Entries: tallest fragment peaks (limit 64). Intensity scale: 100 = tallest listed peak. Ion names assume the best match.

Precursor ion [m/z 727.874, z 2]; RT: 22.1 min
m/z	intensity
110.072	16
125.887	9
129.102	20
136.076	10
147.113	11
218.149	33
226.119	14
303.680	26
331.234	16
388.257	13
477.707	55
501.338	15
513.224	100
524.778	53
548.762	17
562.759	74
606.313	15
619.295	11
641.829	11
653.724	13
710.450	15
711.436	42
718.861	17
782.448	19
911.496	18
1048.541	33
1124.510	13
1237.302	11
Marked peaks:
y1 +K 147.113
y2 +A 218.149
y3 +I 331.234
y5 +AV 501.338
y8 +SGH 782.448
y9 +E 911.496
y10 +H 1048.541
y10 2+ 524.778
y11 2+ +Y 606.313
y12 2+ +A 641.829
b9 2+ 477.707
b10 2+ +A 513.224
b11 +V 1124.510
b11 2+ 562.759
b12 2+ +I 619.295
y1-H2O 129.102
b3-H2O 226.119
p-H2O 2+ 718.861
imm. H 110.072
imm. Y 136.076
Putative peptide: ATAYHESGHAVIAK (prob. 99%)
PTMs: none
Molecular formula: C64H99N19O20
Calculated mass: 1453.7314 Da
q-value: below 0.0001
Residues the ladder does not order: A1-T2, S7-H9

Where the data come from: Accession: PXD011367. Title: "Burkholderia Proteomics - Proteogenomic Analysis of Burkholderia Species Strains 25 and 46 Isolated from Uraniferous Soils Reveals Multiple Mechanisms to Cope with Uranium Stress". The sample derives from Burkholderia sp. H5.7(2011). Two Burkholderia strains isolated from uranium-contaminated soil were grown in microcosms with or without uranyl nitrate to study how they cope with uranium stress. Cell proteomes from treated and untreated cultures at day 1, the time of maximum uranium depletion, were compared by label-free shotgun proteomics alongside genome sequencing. The protein sample was treated with trypsin for digestion. Source instrument: Q Exactive.